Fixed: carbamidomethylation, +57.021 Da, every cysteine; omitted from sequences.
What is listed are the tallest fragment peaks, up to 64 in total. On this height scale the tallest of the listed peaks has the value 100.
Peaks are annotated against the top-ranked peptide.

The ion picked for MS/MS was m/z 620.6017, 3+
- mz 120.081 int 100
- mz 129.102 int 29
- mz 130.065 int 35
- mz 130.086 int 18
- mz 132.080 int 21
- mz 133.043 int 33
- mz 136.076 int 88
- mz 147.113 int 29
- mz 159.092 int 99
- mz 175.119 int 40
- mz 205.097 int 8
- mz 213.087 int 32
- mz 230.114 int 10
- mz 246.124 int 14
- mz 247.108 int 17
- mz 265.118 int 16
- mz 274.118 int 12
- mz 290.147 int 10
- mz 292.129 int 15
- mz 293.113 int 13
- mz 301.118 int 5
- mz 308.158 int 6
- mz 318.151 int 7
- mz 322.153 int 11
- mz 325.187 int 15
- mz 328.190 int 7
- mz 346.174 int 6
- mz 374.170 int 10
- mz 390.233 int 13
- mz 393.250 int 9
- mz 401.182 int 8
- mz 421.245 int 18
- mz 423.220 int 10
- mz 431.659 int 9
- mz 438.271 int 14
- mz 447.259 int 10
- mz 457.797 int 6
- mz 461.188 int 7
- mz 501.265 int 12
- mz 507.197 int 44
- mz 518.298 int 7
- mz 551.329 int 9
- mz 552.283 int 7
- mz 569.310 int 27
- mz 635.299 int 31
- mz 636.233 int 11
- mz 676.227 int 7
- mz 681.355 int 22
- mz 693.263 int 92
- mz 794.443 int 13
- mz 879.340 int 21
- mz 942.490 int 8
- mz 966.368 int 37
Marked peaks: 133.043 is C(cam) immonium | 136.076 is Y immonium | 159.092 is W immonium | 175.119 is y1 | 246.124 is int(SW-CO) | 274.118 is int(SW) | 290.147 is y2 | 292.129 is int(YQ) | 322.153 is a2 | 431.659 is y7-NH3++ | 461.188 is b3-NH3 | 507.197 is y4 | 636.233 is y5 | 676.227 is y6-NH3 | 693.263 is y6 | 879.340 is y7 | 966.368 is y8
Assignment: WYQM[Oxidation]GIVSWGEGCDR
Chance of being right: 0.99
Alternative assignments: none in contention
Modifications: oxidation on M4
Chemical formula: C81H114N22O25S2
Precursor mass error: +3.5 ppm

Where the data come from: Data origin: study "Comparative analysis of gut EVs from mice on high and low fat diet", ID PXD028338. Sample species: Mus musculus. Proteins were digested with trypsin. Instrument = Q Exactive HF.